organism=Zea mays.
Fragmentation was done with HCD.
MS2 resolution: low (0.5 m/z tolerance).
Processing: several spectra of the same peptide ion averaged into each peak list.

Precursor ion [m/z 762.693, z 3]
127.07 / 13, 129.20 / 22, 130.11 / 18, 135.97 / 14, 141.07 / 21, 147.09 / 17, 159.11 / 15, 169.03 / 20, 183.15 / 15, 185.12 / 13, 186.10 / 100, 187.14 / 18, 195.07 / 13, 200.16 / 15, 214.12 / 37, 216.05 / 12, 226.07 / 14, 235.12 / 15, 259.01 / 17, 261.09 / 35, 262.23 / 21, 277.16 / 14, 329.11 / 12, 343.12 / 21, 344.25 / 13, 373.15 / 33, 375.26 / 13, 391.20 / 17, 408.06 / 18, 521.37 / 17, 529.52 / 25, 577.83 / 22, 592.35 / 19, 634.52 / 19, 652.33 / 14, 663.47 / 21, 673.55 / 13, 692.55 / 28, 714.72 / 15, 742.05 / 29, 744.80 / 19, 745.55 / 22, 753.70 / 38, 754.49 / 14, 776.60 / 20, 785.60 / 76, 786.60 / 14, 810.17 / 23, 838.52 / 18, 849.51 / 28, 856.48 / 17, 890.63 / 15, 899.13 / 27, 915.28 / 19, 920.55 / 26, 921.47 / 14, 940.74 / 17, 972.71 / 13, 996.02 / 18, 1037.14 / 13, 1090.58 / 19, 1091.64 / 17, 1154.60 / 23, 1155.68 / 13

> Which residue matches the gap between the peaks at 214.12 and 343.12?
The gap equals 129.00 and corresponds to glutamate (E), which has a residue mass of 129.04.

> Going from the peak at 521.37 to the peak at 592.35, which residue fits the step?
The residue mass of alanine (A) is 71.04, which matches the gap of 70.98.

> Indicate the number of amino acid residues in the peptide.
Peptide length = 20 residues.

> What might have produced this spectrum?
{"NVEM(+15.99)NLSVDNPHAWAALM(+15.99)NK": "99%"}

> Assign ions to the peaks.
y1: 147.09
y2: 261.09
y3: 408.06
y4: 521.37
y5: 592.35
y6: 663.47
y7: 849.51
y8: 920.55
y9++: 529.52
y10: 1154.60
y10++: 577.83
y12++: 692.55
y13++: 742.05
y14++: 785.60
y16++: 899.13
y17++: 972.71
y18++: 1037.14
b2: 214.12
b3: 343.12
y1-H2O: 129.20
y3-NH3: 391.20
a2: 186.10
W immonium: 159.11
y8 M+1: 921.47
y10 M+1: 1155.68

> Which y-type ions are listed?
y1, y2, y3, y4, y5, y6, y7, y8, y9, y10, y12, y13, y14, y16, y17 and y18.

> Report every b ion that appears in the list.
b2 and b3.

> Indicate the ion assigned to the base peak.
The signal at m/z 186.10 is annotated a2: the first 2 residues (NV), charge 1+, minus CO.

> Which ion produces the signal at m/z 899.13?
m/z 899.13: y16++, the last 16 residues (NLSVDNPHAWAALMNK), charge 2+.